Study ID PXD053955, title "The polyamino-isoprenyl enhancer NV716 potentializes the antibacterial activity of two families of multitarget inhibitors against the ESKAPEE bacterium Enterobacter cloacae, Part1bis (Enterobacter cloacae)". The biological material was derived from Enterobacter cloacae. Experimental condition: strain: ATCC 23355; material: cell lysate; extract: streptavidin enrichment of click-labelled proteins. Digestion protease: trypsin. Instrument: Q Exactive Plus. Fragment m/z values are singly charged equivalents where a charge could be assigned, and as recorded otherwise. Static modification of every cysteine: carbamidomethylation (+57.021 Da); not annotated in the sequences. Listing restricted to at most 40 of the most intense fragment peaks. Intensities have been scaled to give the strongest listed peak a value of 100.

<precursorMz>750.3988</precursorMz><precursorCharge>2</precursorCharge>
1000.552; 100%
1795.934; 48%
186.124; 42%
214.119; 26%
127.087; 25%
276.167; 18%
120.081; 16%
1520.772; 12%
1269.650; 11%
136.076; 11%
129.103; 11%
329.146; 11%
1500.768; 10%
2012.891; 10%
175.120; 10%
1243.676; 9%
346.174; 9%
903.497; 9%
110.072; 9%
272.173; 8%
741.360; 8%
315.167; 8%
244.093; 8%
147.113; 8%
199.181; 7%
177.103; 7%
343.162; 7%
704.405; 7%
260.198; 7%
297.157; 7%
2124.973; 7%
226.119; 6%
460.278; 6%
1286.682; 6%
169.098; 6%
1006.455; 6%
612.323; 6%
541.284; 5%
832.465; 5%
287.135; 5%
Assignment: NVDK(carb)PAQMLAELK
How sure: fairly confident, 90%
Elemental formula: C64H110N18O21S | Calculated monoisotopic mass: 1498.7814 Da | Precursor error: +1.1 ppm | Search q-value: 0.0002 | Organism: Enterobacter cloacae | Neutral mass: 1498.783 Da
Fragment annotation:
129.10 → y(1)-H2O
147.11 → y(1)
169.10 → int(PA)
186.12 → a(2)
214.12 → b(2)
260.20 → y(2)
287.14 → int(DK(carb))
297.16 → int(PAQ)
329.15 → b(3)
460.28 → y(4)
541.28 → int(PAQML)
612.32 → int(PAQMLA)
704.41 → y(6)
832.47 → y(7)
903.50 → y(8)
1000.55 → y(9)
1269.65 → y(11)-NH3
1286.68 → y(11)